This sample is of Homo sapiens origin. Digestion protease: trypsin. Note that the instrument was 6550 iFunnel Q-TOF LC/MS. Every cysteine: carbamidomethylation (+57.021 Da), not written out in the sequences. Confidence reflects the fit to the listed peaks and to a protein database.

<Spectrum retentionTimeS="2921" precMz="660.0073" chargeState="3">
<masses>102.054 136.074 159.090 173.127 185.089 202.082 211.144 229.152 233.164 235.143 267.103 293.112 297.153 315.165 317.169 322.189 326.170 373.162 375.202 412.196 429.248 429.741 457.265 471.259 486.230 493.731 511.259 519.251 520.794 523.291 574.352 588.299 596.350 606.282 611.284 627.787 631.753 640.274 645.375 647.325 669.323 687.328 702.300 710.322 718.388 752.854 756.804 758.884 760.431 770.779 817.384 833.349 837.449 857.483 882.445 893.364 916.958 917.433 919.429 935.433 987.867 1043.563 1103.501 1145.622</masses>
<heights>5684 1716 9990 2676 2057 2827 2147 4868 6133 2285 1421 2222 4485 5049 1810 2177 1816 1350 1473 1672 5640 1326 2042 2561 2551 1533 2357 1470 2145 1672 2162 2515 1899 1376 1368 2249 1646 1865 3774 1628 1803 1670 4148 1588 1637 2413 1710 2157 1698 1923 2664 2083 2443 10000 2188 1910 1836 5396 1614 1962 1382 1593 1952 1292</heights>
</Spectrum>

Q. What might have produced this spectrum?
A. {"NSLFGSVETWPWQVLSK": 0.99}

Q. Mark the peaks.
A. 102.054 immonium E, 159.090 immonium W, 202.082 b2+, 297.153 b3-H2O+, 315.165 b3+, 412.196 internal-PWQ, 429.248 y7++, 519.251 b5+, 574.352 y5+, 606.282 b6+, 687.328 b7-H2O+, 758.884 y13++, 760.431 y6+, 817.384 b8-NH3+, 857.483 y7+, 917.433 b9-H2O+, 935.433 b9+, 1043.563 y8+, 1103.501 b10-H2O+

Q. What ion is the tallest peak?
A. Peak at m/z 857.483, assigned y7+: the last 7 residues (PWQVLSK), charge 1+.

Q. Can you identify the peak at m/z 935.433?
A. mz=935.433; ion=b9+; description=the first 9 residues (NSLFGSVET), charge 1+